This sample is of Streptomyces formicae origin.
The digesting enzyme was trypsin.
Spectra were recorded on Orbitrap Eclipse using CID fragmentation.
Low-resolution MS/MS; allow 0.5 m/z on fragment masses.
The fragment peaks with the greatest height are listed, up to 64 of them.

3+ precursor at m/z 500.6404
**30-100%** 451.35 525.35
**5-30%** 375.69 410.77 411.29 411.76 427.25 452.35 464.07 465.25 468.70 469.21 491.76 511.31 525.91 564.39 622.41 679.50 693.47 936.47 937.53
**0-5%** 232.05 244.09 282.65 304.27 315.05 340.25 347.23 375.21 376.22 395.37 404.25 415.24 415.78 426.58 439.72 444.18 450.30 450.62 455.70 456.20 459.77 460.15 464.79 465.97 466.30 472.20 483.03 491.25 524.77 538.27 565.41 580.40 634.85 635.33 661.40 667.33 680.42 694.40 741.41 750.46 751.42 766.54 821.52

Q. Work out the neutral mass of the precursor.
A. (m/z − 1.00728) × 3 = 1498.899 Da.

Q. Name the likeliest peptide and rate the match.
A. [TMTpro]-VFAAGADIK[TMTpro]
Match confidence: 0.99

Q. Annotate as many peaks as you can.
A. [(451.35, "y1"), (525.35, "b8 2+"), (468.70, "b7 2+"), (411.29, "b6 2+"), (936.47, "b7"), (564.39, "y2"), (375.69, "y4 2+ or b5 2+"), (679.50, "y3"), (452.35, "y1 13C"), (693.47, "b4"), (937.53, "b7 13C"), (622.41, "b3"), (680.42, "y3 13C"), (821.52, "b6"), (565.41, "y2 13C"), (661.40, "y3-H2O"), (694.40, "b4 13C")]